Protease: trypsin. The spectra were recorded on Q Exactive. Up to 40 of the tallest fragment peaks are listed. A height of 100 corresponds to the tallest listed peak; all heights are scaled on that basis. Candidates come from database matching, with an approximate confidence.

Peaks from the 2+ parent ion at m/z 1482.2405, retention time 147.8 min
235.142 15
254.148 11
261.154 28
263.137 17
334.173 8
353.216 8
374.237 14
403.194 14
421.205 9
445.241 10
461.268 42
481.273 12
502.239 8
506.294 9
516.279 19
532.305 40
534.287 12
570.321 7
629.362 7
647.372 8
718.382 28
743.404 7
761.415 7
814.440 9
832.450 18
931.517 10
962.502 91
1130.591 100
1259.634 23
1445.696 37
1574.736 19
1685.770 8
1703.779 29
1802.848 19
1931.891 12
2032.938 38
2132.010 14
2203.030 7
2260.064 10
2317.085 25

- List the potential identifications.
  {"YVASLLGGAVTEVEEGEEPAPFWASLGGK": "firm, 99%"}

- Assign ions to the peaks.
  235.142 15 a2
254.148 11 unknown
261.154 28 y3
263.137 17 b2
334.173 8 b3
353.216 8 unknown
374.237 14 y4
403.194 14 b4-H2O
421.205 9 b4
445.241 10 unknown
461.268 42 y5
481.273 12 unknown
502.239 8 int(APFW)
506.294 9 a5
516.279 19 b5-H2O
532.305 40 y6
534.287 12 b5
570.321 7 unknown
629.362 7 b6-H2O
647.372 8 b6
718.382 28 y7
743.404 7 b8-H2O
761.415 7 b8
814.440 9 b9-H2O
832.450 18 b9
931.517 10 b10
962.502 91 y9
1130.591 100 y11
1259.634 23 y12
1445.696 37 y14
1574.736 19 y15
1685.770 8 y16-H2O
1703.779 29 y16
1802.848 19 y17
1931.891 12 y18
2032.938 38 y19
2132.010 14 y20
2203.030 7 y21
2260.064 10 y22
2317.085 25 y23

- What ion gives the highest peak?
  m/z 1130.591 is due to y11, that is, the last 11 residues (PAPFWASLGGK), charge 1+.

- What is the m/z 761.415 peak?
  The peak at m/z 761.415 is b8: the first 8 residues (YVASLLGG), charge 1+.